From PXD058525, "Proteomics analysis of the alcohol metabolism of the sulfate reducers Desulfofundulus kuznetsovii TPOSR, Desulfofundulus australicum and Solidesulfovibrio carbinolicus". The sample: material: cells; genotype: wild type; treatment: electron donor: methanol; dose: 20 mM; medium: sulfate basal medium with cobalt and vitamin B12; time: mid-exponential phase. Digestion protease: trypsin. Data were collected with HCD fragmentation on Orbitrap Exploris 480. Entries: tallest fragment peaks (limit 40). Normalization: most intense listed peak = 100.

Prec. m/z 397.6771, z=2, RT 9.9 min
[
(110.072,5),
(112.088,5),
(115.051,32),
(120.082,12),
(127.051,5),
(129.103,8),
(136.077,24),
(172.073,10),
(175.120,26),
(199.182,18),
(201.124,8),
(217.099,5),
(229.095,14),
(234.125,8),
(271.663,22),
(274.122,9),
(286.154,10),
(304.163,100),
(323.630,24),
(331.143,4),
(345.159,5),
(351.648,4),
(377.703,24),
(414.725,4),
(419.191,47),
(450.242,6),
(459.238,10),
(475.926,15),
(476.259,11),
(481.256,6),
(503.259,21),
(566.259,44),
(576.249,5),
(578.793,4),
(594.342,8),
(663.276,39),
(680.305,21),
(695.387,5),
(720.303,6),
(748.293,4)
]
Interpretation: GGNFDER
How sure: near certain, 99%
PTMs: none
Monoisotopic mass: 793.3355 Da
Precursor error: +5.2 ppm
Precursor neutral mass: 793.340 Da
Stretches of unproven order: none
Fragment ions: y1 (175.12); y2 (304.16); y3 (419.19); y4 (566.26); y5 (680.31); b2 (115.05); b3 (229.10); y2-H2O (286.15); y5-NH3 (663.28); y6-NH3 (720.30); internal GN (172.07); imm R-NH3 (112.09); imm F (120.08)